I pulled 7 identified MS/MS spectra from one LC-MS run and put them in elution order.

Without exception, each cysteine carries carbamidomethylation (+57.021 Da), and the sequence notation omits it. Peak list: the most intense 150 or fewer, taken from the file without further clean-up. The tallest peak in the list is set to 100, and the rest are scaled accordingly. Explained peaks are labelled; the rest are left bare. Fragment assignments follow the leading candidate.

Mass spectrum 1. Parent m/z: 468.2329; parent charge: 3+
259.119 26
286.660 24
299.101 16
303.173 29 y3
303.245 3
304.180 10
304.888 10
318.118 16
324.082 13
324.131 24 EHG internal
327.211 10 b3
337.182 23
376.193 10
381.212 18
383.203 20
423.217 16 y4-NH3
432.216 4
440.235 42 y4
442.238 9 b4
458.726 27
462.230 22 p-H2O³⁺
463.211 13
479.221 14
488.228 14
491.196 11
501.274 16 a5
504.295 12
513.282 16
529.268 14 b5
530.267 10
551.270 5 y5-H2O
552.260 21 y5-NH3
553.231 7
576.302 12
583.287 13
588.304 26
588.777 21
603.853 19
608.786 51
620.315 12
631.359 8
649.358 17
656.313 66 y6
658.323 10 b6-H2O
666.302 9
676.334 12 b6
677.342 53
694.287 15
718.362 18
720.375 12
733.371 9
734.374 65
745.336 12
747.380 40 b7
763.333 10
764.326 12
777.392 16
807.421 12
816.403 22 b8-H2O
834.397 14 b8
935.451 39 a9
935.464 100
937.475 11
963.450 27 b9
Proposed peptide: GIRDSFASEHGAR (prob. 0.99)
Error: +1.4 ppm

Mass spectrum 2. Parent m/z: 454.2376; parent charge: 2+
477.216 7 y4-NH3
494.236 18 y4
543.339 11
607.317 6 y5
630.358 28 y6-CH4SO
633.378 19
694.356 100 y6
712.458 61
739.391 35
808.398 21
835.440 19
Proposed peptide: NVSITM[+15.9949]AR (prob. 0.90)
Error: +1.5 ppm

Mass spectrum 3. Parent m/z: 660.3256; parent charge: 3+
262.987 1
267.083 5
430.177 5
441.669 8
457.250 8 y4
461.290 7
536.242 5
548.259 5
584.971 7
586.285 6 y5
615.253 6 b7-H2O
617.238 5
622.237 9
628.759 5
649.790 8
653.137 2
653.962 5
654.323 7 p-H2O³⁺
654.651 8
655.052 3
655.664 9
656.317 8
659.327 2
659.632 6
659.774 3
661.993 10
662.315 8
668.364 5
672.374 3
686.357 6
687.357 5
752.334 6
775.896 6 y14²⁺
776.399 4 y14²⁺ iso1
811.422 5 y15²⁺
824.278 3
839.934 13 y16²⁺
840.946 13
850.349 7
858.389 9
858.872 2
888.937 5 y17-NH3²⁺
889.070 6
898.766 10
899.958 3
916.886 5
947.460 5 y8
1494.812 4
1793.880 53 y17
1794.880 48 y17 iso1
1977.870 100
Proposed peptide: GQDGAGFASIKFDVEPGQR (prob. 0.90)
Error: +0.3 ppm

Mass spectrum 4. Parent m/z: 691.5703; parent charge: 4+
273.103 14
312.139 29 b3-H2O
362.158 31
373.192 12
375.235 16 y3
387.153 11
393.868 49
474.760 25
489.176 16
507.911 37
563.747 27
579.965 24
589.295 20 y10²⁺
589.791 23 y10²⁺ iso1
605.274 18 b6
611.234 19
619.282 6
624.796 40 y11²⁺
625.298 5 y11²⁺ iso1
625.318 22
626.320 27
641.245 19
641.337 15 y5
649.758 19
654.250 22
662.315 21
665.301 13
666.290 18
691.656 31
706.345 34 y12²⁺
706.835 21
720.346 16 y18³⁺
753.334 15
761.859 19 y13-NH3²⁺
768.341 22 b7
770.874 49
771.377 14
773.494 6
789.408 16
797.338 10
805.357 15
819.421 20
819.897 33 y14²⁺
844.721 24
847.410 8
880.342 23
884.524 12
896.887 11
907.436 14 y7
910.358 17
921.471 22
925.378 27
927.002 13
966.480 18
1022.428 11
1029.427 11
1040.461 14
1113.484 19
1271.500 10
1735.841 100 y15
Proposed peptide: MTPFAGYEMPVQYAGVNHEHETVR (prob. 0.90)
Error: -2.2 ppm

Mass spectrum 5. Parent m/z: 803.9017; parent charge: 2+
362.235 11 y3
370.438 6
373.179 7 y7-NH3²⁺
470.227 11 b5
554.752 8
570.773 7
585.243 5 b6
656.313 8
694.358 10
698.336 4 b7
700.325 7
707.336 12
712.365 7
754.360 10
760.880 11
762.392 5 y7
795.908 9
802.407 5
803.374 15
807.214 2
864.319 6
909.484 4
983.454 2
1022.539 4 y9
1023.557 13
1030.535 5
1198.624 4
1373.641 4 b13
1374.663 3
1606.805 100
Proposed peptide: SPIDGDIFGDIDKSK (prob. 0.90)
Error: +0.1 ppm

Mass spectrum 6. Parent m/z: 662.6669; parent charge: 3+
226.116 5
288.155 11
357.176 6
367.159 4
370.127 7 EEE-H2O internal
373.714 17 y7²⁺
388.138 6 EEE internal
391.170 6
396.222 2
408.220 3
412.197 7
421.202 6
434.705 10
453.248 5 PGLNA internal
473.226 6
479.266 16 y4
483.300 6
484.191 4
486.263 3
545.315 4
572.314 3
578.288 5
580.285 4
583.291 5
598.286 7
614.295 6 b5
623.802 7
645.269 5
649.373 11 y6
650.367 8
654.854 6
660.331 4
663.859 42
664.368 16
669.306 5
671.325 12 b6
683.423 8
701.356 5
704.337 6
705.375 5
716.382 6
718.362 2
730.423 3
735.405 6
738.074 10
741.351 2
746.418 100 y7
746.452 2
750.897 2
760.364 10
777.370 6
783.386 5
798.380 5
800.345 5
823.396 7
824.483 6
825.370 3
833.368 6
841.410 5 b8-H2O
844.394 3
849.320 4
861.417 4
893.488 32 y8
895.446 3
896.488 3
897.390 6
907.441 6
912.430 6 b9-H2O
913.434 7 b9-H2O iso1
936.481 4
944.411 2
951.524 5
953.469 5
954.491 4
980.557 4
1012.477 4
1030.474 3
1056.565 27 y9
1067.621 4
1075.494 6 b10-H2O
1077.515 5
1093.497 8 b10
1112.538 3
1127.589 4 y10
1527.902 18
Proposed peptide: IEEELGSTAYFPGLNAFK (prob. 0.90)
Error: +0.3 ppm

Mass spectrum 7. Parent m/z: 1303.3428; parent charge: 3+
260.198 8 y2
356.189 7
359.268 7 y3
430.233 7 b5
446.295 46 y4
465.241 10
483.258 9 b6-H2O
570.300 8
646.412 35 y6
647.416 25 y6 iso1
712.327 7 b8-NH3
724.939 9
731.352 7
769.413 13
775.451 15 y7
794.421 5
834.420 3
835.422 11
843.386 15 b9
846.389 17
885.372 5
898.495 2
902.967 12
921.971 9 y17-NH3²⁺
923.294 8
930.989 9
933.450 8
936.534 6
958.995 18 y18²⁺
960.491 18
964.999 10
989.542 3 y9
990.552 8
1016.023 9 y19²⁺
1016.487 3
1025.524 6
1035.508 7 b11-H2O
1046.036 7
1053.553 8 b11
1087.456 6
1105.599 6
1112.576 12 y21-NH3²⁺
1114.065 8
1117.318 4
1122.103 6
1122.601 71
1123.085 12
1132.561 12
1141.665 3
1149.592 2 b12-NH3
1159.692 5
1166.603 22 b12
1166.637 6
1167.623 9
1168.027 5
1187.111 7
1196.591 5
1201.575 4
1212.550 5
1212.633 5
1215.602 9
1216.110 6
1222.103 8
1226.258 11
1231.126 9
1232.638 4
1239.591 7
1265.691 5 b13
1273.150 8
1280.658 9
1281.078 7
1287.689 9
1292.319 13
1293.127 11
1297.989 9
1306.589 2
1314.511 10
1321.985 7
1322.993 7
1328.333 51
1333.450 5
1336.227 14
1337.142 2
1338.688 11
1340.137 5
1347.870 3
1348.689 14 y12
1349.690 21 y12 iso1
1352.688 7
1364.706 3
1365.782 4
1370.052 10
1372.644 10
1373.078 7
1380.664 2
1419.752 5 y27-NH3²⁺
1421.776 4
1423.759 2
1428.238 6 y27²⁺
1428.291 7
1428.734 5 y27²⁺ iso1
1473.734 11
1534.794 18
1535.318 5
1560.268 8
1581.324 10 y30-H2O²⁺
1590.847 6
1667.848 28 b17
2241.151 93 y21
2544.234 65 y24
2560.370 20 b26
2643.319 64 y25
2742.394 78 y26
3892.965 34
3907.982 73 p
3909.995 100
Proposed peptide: GTGTIANNNPLIVVDGMPLNGGLNQVNMNDVESISVLK (prob. 0.90)
Error: +6.3 ppm

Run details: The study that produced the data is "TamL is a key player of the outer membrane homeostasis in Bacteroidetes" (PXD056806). This sample is of Flavobacterium johnsoniae origin. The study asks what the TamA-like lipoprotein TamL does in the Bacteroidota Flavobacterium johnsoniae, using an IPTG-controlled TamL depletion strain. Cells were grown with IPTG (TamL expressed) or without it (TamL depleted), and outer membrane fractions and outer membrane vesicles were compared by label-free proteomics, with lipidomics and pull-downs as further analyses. Sample conditions: medium: CYE medium. Digestion protease: trypsin. Spectra were acquired on timsTOF Pro.